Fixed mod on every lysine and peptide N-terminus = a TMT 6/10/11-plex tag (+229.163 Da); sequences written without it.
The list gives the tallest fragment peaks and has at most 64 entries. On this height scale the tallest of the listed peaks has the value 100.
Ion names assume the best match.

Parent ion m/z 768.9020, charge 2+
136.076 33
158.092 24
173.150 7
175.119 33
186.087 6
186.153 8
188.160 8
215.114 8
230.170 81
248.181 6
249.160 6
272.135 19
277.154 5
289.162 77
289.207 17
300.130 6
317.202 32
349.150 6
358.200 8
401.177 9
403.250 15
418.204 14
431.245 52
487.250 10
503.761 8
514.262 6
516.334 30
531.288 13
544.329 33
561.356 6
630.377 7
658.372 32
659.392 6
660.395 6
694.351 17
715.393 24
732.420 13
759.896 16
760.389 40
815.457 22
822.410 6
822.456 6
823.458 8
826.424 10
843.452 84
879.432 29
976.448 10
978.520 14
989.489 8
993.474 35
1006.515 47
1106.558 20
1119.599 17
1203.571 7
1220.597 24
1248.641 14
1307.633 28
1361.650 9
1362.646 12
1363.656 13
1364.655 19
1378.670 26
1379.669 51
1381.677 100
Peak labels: 175.119 = y(1); 289.162 = y(3); 418.204 = y(4); 531.288 = y(5); 694.351 = y(6); 822.410 = y(7); 879.432 = y(8); 993.474 = y(9); 1106.558 = y(10); 1220.597 = y(11); 317.202 = b(1); 431.245 = b(2); 544.329 = b(3); 658.372 = b(4); 715.393 = b(5); 843.452 = b(6); 1006.515 = b(7); 1119.599 = b(8); 1248.641 = b(9); 158.092 = y(1)-NH3; 215.114 = y(2)-NH3; 272.135 = y(3)-NH3; 401.177 = y(4)-NH3; 514.262 = y(5)-NH3; 976.448 = y(9)-NH3; 1203.571 = y(11)-NH3; 826.424 = b(6)-NH3; 989.489 = b(7)-NH3; 289.207 = a(1); 403.250 = a(2); 516.334 = a(3); 630.377 = a(4); 815.457 = a(6); 978.520 = a(7); 759.896 = prec-H2O++; 760.389 = prec-NH3++; 186.087 = int(GQ); 249.160 = int(YL-CO); 277.154 = int(YL); 300.130 = int(NGQ); 349.150 = int(GQY); 136.076 = Y immonium; 230.170 = intact tag
Ranking:
1. SNLNGQYLEGGR [confident]
Modifications: only the fixed ones
Molecular formula: C62[13C]4H106N19[15N]O22
Explained intensity: 74%
Backbone bonds with an ion: 10 of 11
From protein: GH13859p (CG6676, Q95SM8)
Taxon: Drosophila melanogaster
Neutral mass: 1535.789 Da
Order taken from the database: none

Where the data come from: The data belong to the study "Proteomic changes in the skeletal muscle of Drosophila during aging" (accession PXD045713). The biological material was derived from Drosophila melanogaster. Sample conditions: run type: fraction series; strain: w1118; material: thorax (skeletal muscle), male; mixed conditions: age 1 week and 8 weeks; fraction: 12. Protease for the digest: trypsin. Instrument: Orbitrap Fusion, HCD.